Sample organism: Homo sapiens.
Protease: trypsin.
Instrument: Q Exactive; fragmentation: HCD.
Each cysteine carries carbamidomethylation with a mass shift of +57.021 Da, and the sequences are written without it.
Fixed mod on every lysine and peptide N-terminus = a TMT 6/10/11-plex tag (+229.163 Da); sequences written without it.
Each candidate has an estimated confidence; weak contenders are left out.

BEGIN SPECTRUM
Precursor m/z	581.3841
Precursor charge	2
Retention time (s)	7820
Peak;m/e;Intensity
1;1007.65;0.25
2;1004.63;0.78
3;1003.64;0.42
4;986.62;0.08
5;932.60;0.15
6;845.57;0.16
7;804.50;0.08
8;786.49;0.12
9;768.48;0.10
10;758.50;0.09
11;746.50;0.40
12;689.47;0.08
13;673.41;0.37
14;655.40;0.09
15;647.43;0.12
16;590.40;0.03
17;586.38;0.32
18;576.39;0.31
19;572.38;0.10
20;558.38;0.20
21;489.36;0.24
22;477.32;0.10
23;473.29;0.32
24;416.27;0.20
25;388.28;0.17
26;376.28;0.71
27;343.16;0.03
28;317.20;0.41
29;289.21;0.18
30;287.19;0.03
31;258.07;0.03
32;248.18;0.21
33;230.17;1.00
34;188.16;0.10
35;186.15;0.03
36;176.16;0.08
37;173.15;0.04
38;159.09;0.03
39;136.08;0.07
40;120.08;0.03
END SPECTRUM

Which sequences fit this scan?
SVGLSIK
Confidence: almost certain

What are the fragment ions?
376.28 y1, 489.36 y2, 576.39 y3, 689.47 y4, 746.50 y5, 845.57 y6, 317.20 b1, 416.27 b2, 473.29 b3, 586.38 b4, 673.41 b5, 786.49 b6, 558.38 y3-H2O, 655.40 b5-H2O, 768.48 b6-H2O, 289.21 a1, 388.28 a2, 758.50 a6, 572.38 parent-H2O 2+, 230.17 cleaved tag

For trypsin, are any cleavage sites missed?
It has none.

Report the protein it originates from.
C1GALT1-specific chaperone 1 (C1GALT1C1, Q96EU7), residues 250 to 256.

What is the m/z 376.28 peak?
m/z: 376.28 | Ion: y1 | Description: the last residue (K), charge 1+